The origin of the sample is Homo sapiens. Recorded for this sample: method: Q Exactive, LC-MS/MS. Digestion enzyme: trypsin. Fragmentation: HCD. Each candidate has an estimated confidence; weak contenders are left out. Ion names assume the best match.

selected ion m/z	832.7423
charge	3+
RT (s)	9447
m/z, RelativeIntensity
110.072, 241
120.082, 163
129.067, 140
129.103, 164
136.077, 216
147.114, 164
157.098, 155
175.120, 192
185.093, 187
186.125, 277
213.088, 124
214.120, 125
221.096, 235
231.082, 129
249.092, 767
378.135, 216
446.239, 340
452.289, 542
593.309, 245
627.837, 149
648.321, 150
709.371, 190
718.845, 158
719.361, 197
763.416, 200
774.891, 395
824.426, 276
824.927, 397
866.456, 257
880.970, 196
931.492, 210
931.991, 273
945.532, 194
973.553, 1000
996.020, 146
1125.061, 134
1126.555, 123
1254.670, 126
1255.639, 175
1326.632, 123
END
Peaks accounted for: y1 175.120, y4 446.239, y5 593.309, y7 763.416, y9 973.553, y12 1254.670, y12^2+ 627.837, y13^2+ 709.371, y14^2+ 774.891, y15^2+ 824.426, y16^2+ 880.970, y17^2+ 931.492, b2 249.092, b3 378.135, b2-CH4SO 185.093, b2-H2O 231.082, a2 221.096, immonium H 110.072, immonium F 120.082, immonium Y 136.077, y15^2+ M+1 824.927, y17^2+ M+1 931.991
Putative IDs: {"M[Oxidation]TEEQTLVMYSGHPLGLFPSSR": 0.99}
Mods: oxidation on M1
Molecular formula: C109H170N28O35S2
Precursor mass error: +9.0 ppm
Intensity explained: 65%
Organism: Homo sapiens
Observed mass: 2495.205 Da